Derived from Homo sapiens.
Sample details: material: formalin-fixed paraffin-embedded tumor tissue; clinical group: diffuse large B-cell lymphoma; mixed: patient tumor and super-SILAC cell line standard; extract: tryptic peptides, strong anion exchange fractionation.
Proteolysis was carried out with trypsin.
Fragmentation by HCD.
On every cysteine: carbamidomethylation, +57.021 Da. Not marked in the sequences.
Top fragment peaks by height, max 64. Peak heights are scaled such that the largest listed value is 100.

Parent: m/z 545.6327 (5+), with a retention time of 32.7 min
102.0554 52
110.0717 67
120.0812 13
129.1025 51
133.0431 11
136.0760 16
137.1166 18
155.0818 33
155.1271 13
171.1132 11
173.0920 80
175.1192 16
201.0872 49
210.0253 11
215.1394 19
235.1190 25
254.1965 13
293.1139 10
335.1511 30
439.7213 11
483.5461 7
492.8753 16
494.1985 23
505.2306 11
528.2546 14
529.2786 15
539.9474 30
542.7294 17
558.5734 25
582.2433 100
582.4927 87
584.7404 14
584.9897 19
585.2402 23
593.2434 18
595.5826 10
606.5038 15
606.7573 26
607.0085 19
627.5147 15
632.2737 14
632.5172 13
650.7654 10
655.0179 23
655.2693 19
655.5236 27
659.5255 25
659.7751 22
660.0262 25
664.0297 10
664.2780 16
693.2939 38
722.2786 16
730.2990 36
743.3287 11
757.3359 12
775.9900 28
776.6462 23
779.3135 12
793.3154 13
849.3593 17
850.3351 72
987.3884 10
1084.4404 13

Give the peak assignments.
175.1192	y1 +R
335.1511	y2 +C
593.2434	y4 +EE
722.2786	y5 +E
793.3154	y6 +A
850.3351	y7 +G
987.3884	y8 +H
494.1985	y8++
1084.4404	y9 +P
542.7294	y9++
693.2939	y12++ +AET
757.3359	y13++ +K
505.2306	y13+++
558.5734	y14+++ +C
730.2990	y19+++
775.9900	y20+++ +H
201.0872	b2 +AE
584.7404	y10-NH3++
173.0920	a2
102.0554	immonium E
110.0717	immonium H
133.0431	immonium C(cam)

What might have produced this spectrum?
* AETPHGAEEECKAETPHGAEEECR (confidence 0.99)

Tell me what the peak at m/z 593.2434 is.
m/z 593.2434, ion y4, the last 4 residues (EECR), charge 1+.

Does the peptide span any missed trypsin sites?
1, namely after K12.